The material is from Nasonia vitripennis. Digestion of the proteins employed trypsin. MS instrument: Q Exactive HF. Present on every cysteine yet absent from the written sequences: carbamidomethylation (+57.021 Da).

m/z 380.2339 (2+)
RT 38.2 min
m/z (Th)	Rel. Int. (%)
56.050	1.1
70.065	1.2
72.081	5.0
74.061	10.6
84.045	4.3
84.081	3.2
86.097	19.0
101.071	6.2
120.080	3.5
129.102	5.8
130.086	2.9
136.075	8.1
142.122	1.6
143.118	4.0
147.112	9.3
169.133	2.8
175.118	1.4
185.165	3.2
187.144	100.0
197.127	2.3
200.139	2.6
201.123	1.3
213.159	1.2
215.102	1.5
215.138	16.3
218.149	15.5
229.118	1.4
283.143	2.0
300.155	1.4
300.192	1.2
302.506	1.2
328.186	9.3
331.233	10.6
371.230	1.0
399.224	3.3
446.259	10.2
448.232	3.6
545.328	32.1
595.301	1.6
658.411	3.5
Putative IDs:
#1 TLVDIAK (0.99)
Elemental formula: C34H62N8O11 | Calculated mass: 758.4538 Da | Precursor mass error: -0.7 ppm | Share of listed intensity explained: 86% | Bond coverage: 6 of 6 | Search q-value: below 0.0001 | Protein match: T-complex protein 1 subunit eta (A0A7M6UCQ1) | Residues: 77-83 | Residues the ladder does not order: none
Interpreted peaks:
72.08  Imm-V
74.06  a1+
84.08  Imm-K-NH3
86.10  Imm-L/I
129.10  y1-H2O+
130.09  y1-NH3+
147.11  y1+
185.17  int(LV-CO)
187.14  a2+
197.13  b2-H2O+
200.14  y2-H2O+
201.12  y2-NH3+
213.16  int(LV)
215.10  int(VD)
215.14  b2+
218.15  y2+
229.12  int(DI)
300.16  int(DIA)
328.19  int(LVD)
331.23  y3+
371.23  precursor-H2O++
399.22  int(VDIA)
446.26  y4+
545.33  y5+
658.41  y6+